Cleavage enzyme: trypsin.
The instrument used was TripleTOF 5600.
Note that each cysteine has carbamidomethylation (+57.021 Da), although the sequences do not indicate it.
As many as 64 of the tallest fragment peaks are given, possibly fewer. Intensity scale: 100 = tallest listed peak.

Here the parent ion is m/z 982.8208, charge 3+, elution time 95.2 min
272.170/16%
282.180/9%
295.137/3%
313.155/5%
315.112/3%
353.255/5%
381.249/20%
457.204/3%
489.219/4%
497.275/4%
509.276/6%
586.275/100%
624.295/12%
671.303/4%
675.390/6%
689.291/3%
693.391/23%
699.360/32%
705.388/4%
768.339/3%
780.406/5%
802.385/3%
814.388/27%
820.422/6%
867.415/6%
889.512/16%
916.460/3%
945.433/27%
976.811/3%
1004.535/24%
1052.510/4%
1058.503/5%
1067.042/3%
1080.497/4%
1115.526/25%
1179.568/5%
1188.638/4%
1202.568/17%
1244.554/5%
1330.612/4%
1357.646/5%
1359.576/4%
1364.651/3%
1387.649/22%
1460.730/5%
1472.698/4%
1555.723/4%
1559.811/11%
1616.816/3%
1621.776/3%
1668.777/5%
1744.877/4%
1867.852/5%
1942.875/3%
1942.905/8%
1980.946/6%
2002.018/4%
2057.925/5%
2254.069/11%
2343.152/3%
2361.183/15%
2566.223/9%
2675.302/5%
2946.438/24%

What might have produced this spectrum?
ALPVPSQPVDPSTGNVGQSGLMDLPGCPR
Match confidence: 0.99

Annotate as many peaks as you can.
y5+ (586.275), y6+ (699.360), y7+ (814.388), y8+ (945.433), y10+ (1115.526), prec+ (2946.438), b10+ (1004.535), b7+ (693.391), y13+ (1387.649), b4+ (381.249), y11+ (1202.568), b9+ (889.512), y2+ (272.170), b24+ (2361.183), internal PSQPVD (624.295), y22+ (2254.069), b16+ (1559.811), b3+ (282.180), y25+ (2566.223), y19+ (1942.905), b7-H2O+ (675.390), a4+ (353.255), y9+ (1058.503), b27+ (2675.302), b15+ (1460.730), y20+ (2057.925), y4+ (489.219), b21+ (2002.018), b12+ (1188.638), b18+ (1744.877), y12+ (1330.612), prec-H2O+++ (976.811), internal PGC (315.112), b24-H2O+ (2343.152), internal PSTGN (457.204), b17+ (1616.816)

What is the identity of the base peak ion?
m/z 586.275 is due to y5+, that is, the last 5 residues (PGCPR), charge 1+.

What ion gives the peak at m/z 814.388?
mz=814.388; ion=y7+; description=the last 7 residues (DLPGCPR), charge 1+